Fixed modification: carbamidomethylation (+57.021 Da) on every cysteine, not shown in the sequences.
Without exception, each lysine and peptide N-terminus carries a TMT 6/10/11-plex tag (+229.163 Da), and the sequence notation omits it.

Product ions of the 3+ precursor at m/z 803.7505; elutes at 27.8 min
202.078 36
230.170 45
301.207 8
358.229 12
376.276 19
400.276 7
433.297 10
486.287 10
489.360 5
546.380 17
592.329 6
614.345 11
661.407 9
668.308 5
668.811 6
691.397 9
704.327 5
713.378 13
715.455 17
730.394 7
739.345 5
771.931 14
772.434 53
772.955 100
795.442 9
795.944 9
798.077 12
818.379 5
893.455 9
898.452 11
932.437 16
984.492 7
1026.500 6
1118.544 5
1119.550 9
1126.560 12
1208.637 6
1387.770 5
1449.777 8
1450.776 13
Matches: unidentified
Neutral mass: 2408.230 Da

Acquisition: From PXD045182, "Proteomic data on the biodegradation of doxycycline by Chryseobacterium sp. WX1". Organism(s): Chryseobacterium sp. P567. Recorded for this sample: strain: WX1; material: cells; time: 24 h; medium: doxycycline degradation medium. The peptides come from proteins digested with trypsin. Acquisition: HCD on Orbitrap Exploris 480.